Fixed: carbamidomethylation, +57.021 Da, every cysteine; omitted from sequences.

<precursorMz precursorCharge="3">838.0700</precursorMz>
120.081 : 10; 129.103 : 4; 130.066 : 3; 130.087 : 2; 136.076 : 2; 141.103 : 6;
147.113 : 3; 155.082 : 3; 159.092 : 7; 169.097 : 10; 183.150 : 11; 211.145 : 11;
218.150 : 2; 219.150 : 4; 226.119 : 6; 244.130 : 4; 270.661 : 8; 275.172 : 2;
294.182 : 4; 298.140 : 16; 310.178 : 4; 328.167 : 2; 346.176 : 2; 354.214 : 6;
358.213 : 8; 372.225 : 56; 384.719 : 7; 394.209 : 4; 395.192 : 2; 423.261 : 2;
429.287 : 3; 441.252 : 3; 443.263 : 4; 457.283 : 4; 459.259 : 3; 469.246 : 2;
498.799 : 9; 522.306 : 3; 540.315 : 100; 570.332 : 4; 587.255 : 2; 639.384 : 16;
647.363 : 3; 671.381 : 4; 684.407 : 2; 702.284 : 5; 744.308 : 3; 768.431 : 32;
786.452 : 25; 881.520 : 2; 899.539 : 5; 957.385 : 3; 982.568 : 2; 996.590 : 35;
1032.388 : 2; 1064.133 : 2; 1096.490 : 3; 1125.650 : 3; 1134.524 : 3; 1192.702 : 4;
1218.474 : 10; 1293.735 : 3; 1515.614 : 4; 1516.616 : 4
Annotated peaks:
  120.081 immonium F
  129.103 y1-H2O
  130.087 y1-NH3
  141.103 int PA-CO
  147.113 y1
  155.082 int PG
  159.092 immonium W
  169.097 int PA
  183.150 int PL-CO
  211.145 int PL
  218.150 y2
  226.119 int APG
  270.661 y6 2+
  275.172 y3
  298.140 int PAE
  354.214 y4-H2O
  358.213 int PLF
  372.225 y4
  394.209 int PAPGA
  395.192 int PAEP
  443.263 y5
  457.283 int PLFV
  498.799 y10 2+
  540.315 y6
  587.255 int WRED
  639.384 y7
  647.363 y13 2+
  786.452 y8
  899.539 y9
  996.590 y10
Possible sequences: {"[Carbamyl]-KWREDDCWPAEPLFVPAPGAK": "90%"}
Elemental formula: C115H166N30O32S | Precursor mass error: -4.9 ppm | Share of listed intensity explained: 72% | Cleavages seen: 11 of 20 | From protein: Beta,beta-carotene 15,15'-dioxygenase (BCO1, Q9HAY6) | Protein positions: 447-467 | Taxon: Homo sapiens | Stretches of unproven order: K1-W8, P9-E11

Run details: The sample originates from Homo sapiens. The data were collected using HCD fragmentation.